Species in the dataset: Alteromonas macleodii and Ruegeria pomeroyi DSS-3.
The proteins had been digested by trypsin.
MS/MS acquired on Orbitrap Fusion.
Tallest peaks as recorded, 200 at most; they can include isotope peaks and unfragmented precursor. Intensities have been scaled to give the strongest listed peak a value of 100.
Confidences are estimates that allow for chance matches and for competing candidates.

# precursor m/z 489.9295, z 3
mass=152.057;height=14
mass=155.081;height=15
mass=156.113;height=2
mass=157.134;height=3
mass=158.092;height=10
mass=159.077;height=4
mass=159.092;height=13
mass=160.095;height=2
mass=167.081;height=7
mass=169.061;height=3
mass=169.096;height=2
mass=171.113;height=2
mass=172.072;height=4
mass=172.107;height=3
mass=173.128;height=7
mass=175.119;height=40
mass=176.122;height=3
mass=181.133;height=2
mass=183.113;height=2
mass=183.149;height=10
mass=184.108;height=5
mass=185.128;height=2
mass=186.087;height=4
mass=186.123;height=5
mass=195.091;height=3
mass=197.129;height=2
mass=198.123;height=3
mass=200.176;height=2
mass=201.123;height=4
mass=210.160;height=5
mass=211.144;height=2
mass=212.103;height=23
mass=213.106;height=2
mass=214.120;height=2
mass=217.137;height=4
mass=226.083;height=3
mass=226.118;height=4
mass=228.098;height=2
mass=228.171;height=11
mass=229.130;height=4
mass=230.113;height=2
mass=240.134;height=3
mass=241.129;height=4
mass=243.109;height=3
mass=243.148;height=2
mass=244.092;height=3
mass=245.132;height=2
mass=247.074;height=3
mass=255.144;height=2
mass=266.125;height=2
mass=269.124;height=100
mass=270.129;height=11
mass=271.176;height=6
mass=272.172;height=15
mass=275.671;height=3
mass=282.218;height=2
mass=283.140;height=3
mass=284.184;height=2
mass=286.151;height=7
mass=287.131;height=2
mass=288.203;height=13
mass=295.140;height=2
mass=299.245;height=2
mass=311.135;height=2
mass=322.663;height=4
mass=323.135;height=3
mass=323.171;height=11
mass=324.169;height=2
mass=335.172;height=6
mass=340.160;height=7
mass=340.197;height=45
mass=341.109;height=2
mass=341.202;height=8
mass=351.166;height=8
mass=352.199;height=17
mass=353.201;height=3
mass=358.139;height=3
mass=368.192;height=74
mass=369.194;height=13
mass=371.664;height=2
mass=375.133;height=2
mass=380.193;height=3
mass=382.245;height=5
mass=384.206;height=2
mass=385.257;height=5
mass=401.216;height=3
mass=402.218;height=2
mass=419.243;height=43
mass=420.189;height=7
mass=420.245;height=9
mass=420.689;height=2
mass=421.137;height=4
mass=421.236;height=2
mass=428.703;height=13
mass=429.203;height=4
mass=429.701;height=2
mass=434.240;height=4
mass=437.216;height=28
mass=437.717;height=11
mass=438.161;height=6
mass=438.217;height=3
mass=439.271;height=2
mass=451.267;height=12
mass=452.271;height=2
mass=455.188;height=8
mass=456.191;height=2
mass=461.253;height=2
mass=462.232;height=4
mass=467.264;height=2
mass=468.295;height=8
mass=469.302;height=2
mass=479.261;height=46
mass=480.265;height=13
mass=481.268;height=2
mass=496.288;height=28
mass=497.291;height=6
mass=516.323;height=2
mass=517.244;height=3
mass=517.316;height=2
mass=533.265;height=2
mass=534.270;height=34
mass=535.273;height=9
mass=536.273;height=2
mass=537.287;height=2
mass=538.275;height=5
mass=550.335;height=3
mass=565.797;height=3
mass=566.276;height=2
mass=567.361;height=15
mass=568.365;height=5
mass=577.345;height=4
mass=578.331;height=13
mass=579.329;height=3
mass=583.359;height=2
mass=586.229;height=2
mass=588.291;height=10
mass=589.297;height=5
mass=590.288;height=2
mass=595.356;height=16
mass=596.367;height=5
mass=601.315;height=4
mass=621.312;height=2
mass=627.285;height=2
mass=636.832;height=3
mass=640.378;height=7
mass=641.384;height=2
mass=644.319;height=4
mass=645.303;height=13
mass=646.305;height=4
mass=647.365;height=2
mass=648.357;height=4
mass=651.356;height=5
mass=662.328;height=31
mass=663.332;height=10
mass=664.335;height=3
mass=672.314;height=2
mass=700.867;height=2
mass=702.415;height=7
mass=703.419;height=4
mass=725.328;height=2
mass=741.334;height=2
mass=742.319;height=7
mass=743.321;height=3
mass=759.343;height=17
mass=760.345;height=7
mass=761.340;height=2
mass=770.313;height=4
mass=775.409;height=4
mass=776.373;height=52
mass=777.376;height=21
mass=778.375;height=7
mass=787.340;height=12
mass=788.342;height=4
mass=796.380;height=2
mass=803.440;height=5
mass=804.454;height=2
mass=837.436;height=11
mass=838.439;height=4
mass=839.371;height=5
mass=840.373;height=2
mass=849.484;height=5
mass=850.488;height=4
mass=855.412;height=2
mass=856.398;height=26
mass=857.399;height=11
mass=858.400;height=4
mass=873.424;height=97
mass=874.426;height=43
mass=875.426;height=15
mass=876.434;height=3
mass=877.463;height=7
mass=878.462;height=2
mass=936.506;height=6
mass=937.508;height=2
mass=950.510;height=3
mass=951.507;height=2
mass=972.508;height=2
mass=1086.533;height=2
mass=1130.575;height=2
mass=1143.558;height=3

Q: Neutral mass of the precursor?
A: 1466.767 Da, where the mass equals 3 times (m/z − 1.00728).

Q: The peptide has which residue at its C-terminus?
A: It is arginine (R).

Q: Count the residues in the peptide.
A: Number of residues: 13.

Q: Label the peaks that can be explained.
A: 175.119 y1, 288.203 y2, 419.243 y3, 534.270 y4, 662.328 y5, 776.373 y6, 873.424 y7, 437.216 y7 2+, 1086.533 y9, 1143.558 y10, 228.171 b2, 382.245 b4, 496.288 b5, 595.356 b6, 158.092 y1-NH3, 271.176 y2-NH3, 517.244 y4-NH3, 644.319 y5-H2O, 645.303 y5-NH3, 322.663 y5-H2O 2+, 759.343 y6-NH3, 855.412 y7-H2O, 856.398 y7-NH3, 428.703 y7-NH3 2+, 210.160 b2-H2O, 211.144 b2-NH3, 183.113 b4-NH3 2+, 479.261 b5-NH3, 240.134 b5-NH3 2+, 577.345 b6-H2O, 578.331 b6-NH3, 200.176 a2, 468.295 a5, 567.361 a6, 155.081 int. PG, 172.072 int. GN, 184.108 int. PN-CO, 186.123 int. NV-CO, 197.129 int. VP, 212.103 int. PN, 214.120 int. NV, 217.137 int. ML-CO, 243.109 int. NQ, 244.092 int. QD, 245.132 int. ML, 247.074 int. DM, 269.124 int. PGN, 340.160 int. PNQ, 368.192 int. VPGN, 375.133 int. QDM, 455.188 int. PNQD, 586.229 int. PNQDM, 176.122 y1 13C, 213.106 int. PN 13C, 270.129 int. PGN 13C, 369.194 int. VPGN 13C, 420.245 y3 13C, 429.203 y7-NH3 2+ 13C, 429.701 y7-NH3 2+ 13C2, 437.717 y7 2+ 13C, 438.217 y7 2+ 13C2, 456.191 int. PNQD 13C, 469.302 a5 13C, 480.265 b5-NH3 13C, 481.268 b5-NH3 13C2, 497.291 b5 13C, 535.273 y4 13C, 536.273 y4 13C2, 568.365 a6 13C, 579.329 b6-NH3 13C, 646.305 y5-NH3 13C, 663.332 y5 13C, 664.335 y5 13C2, 760.345 y6-NH3 13C, 777.376 y6 13C, 778.375 y6 13C2, 857.399 y7-NH3 13C, 858.400 y7-NH3 13C2, 874.426 y7 13C, 875.426 y7 13C2, 876.434 y7 13C3

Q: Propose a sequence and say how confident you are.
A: KVPGNVPNQDMLR
Confidence: 99%

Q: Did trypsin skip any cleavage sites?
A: Yes: after K1 (1 in all).